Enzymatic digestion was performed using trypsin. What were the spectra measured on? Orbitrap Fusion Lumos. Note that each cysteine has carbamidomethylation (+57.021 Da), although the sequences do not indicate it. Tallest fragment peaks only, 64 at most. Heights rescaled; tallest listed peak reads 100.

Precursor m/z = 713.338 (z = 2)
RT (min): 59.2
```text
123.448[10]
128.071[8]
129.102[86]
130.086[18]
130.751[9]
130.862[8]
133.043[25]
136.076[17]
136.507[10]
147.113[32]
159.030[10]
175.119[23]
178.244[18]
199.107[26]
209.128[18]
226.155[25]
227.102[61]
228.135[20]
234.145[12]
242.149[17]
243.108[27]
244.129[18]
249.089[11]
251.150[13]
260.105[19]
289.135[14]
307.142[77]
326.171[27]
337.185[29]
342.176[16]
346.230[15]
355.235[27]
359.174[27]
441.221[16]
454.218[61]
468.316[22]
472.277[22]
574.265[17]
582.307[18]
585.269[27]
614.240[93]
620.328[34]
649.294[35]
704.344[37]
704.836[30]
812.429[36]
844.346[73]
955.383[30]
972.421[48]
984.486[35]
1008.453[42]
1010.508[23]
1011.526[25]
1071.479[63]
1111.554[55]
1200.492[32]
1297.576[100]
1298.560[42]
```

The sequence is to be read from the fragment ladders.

From precursor m/z 713.338 and charge 2+, the neutral mass comes to 1424.661 Da.

The y ions, taken from the C-terminus, build up from water plus a proton (19.018):
y1 147.113: +128.095 = K
y2 307.142: +160.029 = C(+57.02)
y3 454.218: +147.076 = F
y4 614.240: +160.022 = C(+57.02)
y6 844.346: +230.106 = a gap that fits E + T, or M + V (order open)
y7 972.421: +128.075 = Q
y8 1071.479: +99.058 = V
y10 1297.576: +226.097 = a gap that fits E + P (order open)
Interval from the last y ion to the full peptide (MH+): 128.09 = K

We read the b series from the N-terminus, starting from a proton (1.007):
b2 226.155: +225.148 = a gap that fits K + P (order open)
b(n) 812.429: +586.274 = unidentified residues

Across the two ladders, b 226.155 to the complement of y 1297.576: 97.06 = P
Across the two ladders, b 226.155 to the complement of y 1071.479: 129.04 = E

Partial sequence: KPEVQ<230.106>CFCK.

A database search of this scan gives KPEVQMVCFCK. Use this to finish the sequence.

- MV: calculated 230.109, observed 230.106
The whole peptide comes to 1424.661 Da, against 1424.661 measured.

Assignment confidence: very strong, 99%
Peak labels: 147.113 [y1 +K], 307.142 [y2 +C], 454.218 [y3 +F], 614.240 [y4 +C], 844.346 [y6 +MV], 972.421 [y7 +Q], 1071.479 [y8 +V], 1297.576 [y10 +PE], 649.294 [y10++], 226.155 [b2 +KP], 812.429 [b7], 129.102 [y1-H2O], 130.086 [y1-NH3], 289.135 [y2-H2O], 955.383 [y7-NH3], 209.128 [b2-NH3], 337.185 [b3-H2O], 704.344 [parent-H2O++], 704.836 [parent-NH3++], 199.107 [internal-PE-CO], 227.102 [internal-PE], 228.135 [internal-VQ], 260.105 [internal-QM], 326.171 [internal-PEV], 359.174 [internal-VQM], 585.269 [internal-PEVQM], 133.043 [imm(C(cam))]